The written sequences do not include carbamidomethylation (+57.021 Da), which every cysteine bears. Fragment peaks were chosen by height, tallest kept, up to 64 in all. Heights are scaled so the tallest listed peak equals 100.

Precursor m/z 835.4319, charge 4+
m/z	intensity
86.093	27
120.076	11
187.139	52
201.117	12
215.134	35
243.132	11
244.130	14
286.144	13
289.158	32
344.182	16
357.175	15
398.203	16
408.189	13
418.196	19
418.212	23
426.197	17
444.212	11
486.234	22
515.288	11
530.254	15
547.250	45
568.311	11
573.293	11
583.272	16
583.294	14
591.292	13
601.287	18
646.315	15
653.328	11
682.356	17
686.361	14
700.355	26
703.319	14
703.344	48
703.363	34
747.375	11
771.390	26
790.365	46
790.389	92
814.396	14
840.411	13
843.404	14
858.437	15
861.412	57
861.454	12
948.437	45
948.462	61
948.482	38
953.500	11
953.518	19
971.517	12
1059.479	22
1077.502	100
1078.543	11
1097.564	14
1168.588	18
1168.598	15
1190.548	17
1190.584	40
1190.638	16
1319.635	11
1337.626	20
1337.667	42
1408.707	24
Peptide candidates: {"TLEADAVASLGSAVVGVSTTTAFIESASGVEEGGR": "high, 99%"}
Formula: C141H232N38O55
Calculated mass: 3337.6525 Da
Precursor error: +13.8 ppm
Cleavages seen: 18 of 34
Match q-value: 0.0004
Peak identities: 1077.502 is y11, 861.412 is y9, 703.344 is y7, 790.365 is y8, 948.437 is y10, 547.250 is y5, 289.158 is y3, 700.355 is b7, 771.390 is b8, 418.212 is y4, 1059.479 is y11-H2O, 1337.626 is y13, 601.287 is b6, 1168.588 is b13-H2O, 682.356 is b7-H2O, 1190.548 is y12, 344.182 is b3, 583.272 is b6-H2O, 646.315 is y6, 858.437 is b9, 530.254 is b5, 244.130 is internal GVS, 843.404 is y9-H2O, 1097.564 is b12-H2O, 286.144 is internal DAV, 840.411 is b9-H2O, 971.517 is b10, 573.293 is a6, 953.500 is b10-H2O, 1319.635 is y13-H2O

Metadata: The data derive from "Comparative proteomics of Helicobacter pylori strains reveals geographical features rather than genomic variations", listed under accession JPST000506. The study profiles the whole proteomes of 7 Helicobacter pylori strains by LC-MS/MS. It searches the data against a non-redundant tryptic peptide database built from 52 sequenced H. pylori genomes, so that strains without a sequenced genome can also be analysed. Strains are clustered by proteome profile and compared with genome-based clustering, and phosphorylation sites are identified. The sample: organism: Helicobacter pylori. The enzyme used for digestion was trypsin.